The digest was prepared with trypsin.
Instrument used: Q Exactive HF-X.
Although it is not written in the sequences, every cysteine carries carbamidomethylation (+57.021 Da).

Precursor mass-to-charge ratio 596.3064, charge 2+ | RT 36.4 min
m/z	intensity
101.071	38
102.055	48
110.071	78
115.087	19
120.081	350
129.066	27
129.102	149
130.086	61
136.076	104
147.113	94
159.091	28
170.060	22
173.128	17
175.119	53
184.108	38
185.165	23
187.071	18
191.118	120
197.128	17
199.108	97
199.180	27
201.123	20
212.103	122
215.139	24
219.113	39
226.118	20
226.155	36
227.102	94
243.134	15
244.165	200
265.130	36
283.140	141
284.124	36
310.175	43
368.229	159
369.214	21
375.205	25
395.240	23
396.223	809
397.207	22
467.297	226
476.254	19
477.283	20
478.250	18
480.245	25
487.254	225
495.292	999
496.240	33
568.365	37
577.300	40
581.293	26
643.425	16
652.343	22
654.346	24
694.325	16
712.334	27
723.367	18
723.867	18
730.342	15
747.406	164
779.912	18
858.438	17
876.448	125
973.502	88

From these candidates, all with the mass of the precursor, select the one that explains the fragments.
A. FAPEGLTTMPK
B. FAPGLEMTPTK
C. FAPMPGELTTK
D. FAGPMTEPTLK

Pick A, FAPEGLTTMPK. Compare the matched b and y ions: 10 for A, 6 for B, 5 for C and 4 for D.

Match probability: 99%
Assignments: 102.055 E immonium | 120.081 F immonium | 129.102 y1-18 | 130.086 y1-17 | 147.113 y1 | 191.118 a2 | 219.113 b2 | 226.155 y2-18 | 244.165 y2 | 284.124 internal PEG | 375.205 y3 | 397.207 internal PEGL | 476.254 y4 | 478.250 y9-18^2+ | 487.254 y9^2+ | 577.300 y5 | 747.406 y7 | 858.438 y8-18 | 876.448 y8 | 973.502 y9